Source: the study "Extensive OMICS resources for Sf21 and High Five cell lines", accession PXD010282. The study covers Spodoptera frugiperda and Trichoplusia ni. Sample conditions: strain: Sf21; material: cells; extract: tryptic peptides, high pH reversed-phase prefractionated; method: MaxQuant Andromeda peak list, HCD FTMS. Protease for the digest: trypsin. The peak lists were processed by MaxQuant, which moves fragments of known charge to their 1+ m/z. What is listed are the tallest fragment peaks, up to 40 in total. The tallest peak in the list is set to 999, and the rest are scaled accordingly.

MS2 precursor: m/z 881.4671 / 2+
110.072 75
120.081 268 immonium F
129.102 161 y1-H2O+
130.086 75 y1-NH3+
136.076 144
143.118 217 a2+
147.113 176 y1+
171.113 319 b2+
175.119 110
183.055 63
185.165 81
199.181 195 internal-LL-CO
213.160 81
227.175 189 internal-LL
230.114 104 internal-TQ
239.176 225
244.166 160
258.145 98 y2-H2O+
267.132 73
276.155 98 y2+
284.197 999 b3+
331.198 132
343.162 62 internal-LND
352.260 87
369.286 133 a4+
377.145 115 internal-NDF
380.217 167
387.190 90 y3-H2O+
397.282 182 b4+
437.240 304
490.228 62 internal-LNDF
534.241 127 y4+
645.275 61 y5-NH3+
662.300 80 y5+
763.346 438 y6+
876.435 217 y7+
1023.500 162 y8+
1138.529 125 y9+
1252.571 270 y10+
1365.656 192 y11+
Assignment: GLLLLNDFITQEEEK, 99%
Calculated mass: 1760.9196 Da
Bond coverage: 12 of 14
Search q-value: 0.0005
Source protein: Alkylated DNA repair protein alkB homolog 8 (LOC118263392, A0A9R0F4A7)
Position in protein: 127-141
Residues the ladder does not order: G1-L2